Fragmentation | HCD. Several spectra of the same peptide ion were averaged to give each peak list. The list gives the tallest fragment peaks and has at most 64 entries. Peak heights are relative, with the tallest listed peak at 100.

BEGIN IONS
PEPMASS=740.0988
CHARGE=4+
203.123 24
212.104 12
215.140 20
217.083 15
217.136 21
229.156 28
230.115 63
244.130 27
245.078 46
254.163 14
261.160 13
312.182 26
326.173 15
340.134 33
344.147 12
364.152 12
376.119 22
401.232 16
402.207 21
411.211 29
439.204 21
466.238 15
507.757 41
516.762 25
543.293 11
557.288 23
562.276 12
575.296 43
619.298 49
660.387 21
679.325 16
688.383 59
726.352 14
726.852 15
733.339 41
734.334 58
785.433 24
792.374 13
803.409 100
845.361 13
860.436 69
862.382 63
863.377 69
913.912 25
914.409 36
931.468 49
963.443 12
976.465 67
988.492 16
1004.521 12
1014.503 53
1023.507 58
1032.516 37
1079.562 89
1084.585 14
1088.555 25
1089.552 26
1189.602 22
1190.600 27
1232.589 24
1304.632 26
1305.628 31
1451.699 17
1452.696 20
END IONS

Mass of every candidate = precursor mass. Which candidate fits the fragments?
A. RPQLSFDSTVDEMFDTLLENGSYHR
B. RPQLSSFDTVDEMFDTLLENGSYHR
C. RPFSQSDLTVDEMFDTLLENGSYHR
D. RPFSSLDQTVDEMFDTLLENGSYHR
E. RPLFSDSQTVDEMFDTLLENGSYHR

D: RPFSSLDQTVDEMFDTLLENGSYHR.

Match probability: 0.99
Peak identities: 312.182 = y2 | 562.276 = y4 | 619.298 = y5 | 733.339 = y6 | 862.382 = y7 | 1088.555 = y9 | 1189.602 = y10 | 1304.632 = y11 | 1451.699 = y12 | 726.352 = y12^2+ | 913.912 = y15^2+ | 963.443 = y16^2+ | 254.163 = b2 | 401.232 = b3 | 575.296 = b5 | 688.383 = b6 | 803.409 = b7 | 402.207 = b7^2+ | 931.468 = b8 | 466.238 = b8^2+ | 1032.516 = b9 | 516.762 = b9^2+ | 845.361 = y7-NH3 | 557.288 = b5-H2O | 1014.503 = b9-H2O | 507.757 = b9-H2O^2+ | 679.325 = b12-H2O^2+ | 660.387 = a6 | 1004.521 = a9 | 212.104 = internal QT-H2O | 215.140 = internal TL | 217.083 = internal DT | 230.115 = internal QT | 245.078 = internal DE | 344.147 = internal VDE | 364.152 = internal FDT | 376.119 = internal DEM | 726.852 = y12^2+ isotope | 863.377 = y7 isotope | 914.409 = y15^2+ isotope | 1089.552 = y9 isotope | 1190.600 = y10 isotope | 1305.628 = y11 isotope | 1452.696 = y12 isotope